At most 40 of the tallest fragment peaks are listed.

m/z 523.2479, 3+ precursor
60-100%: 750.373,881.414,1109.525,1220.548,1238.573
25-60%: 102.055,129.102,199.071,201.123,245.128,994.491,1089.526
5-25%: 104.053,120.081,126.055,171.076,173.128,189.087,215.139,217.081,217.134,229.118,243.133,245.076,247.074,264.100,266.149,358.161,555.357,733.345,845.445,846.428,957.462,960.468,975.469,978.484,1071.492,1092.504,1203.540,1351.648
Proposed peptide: ESLEDLMARMKNM
Est. probability: 99%
Modifications: none
Matched intensity: 73%
Backbone bonds with an ion: 7 of 12
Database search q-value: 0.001
Protein: Ubiquitin-like modifier-activating enzyme 5 (Uba5, Q8VE47)
Protein's organism: Mus musculus
Observed mass: 1566.722 Da
Order taken from the database: E1-S2, A8-K11, N12-M13
Assigned peaks: [(102.055, "a1"), (104.053, "imm M"), (173.128, "internal-SL-CO"), (189.087, "a2"), (199.071, "b2-H2O"), (201.123, "internal-SL"), (215.139, "internal-LE-CO"), (217.081, "b2"), (229.118, "internal-DL"), (243.133, "internal-LE"), (245.076, "internal-ED"), (247.074, "y2-NH3"), (264.100, "y2"), (358.161, "internal-LED"), (733.345, "y6-NH3"), (750.373, "y6"), (881.414, "y7"), (994.491, "y8"), (1092.504, "y9-NH3"), (1109.525, "y9"), (1220.548, "y10-H2O"), (1238.573, "y10"), (1351.648, "y11")]

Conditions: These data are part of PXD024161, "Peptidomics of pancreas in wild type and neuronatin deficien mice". The specimen is from Mus musculus. Experimental condition: material: pancreas; extract: peptides, guanidine HCl extraction and solid phase extraction, reduced and alkylated. Sample preparation did not include digestion with a protease. Acquisition instrument: Q Exactive.